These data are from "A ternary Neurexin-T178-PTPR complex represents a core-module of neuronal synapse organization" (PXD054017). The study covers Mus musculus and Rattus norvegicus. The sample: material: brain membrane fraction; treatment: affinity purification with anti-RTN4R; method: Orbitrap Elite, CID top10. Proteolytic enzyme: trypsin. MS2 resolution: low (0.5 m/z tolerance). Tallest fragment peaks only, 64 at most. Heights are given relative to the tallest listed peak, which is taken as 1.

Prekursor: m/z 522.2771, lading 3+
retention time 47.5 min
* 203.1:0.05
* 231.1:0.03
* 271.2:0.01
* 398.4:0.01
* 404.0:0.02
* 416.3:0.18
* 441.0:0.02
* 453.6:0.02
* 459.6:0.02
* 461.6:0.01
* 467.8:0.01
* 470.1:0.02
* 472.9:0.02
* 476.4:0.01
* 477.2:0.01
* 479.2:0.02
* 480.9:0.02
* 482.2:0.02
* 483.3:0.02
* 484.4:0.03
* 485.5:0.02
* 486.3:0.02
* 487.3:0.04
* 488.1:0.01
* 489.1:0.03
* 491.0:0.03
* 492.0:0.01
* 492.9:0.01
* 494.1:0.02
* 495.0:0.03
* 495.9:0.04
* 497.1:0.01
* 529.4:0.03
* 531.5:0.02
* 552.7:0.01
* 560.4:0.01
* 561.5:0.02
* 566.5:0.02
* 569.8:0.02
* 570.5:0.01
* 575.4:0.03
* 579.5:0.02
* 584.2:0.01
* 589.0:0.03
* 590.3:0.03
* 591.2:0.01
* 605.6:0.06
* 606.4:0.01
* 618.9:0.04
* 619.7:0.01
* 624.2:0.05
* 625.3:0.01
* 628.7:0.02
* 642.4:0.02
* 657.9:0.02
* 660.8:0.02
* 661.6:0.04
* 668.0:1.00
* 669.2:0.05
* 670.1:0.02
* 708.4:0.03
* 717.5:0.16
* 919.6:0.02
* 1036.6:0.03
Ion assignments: 416.3 is y4+; 529.4 is y5+ +I; 495.9 is y8++ +YK[+57.0215]I; 531.5 is y9++ +A; 589.0 is y10++ +D; 668.0 is y12++ +SA; 717.5 is y13++ +V; 231.1 is b2+ +MV; 1036.6 is b9+; 203.1 is a2+
Best hit: MVSADAYK[+57.0215]IIPGSR
Probability: 75%
Precursor neutral mass: 1563.809 Da